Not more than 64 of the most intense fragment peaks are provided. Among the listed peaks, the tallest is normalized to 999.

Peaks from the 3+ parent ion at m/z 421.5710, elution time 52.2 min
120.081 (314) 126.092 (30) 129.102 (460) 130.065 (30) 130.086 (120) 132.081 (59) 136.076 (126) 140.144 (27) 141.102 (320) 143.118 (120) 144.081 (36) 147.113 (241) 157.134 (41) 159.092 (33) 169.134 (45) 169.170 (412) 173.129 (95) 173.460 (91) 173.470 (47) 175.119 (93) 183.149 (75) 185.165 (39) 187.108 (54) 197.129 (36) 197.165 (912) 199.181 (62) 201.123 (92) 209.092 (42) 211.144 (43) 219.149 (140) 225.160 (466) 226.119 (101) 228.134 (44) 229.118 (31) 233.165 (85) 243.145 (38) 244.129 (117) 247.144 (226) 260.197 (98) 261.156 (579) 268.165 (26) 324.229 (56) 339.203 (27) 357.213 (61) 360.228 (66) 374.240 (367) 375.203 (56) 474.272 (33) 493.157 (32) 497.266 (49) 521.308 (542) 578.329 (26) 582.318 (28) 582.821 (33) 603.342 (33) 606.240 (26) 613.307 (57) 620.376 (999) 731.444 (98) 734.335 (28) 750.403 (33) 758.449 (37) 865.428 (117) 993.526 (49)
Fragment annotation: y1 at 147.113, y2 at 260.197, y6 at 750.403, y7 at 865.428, y8 at 993.526, y8++ at 497.266, y10++ at 582.318, y1-NH3 at 130.086, a2 at 129.102, F immonium at 120.081, y10++ isotope at 582.821
Peptide: VGIKDFDDIIK
Chance of being right: 99%
Chemical formula: C58H95N13O18
Theoretical neutral mass: 1261.6918 Da
Bond coverage: 6 of 10
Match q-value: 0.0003

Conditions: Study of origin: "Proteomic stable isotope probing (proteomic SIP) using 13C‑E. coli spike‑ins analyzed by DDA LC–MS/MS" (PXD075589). Proteolysis was carried out with trypsin. MS/MS on Orbitrap Fusion, fragmentation by HCD.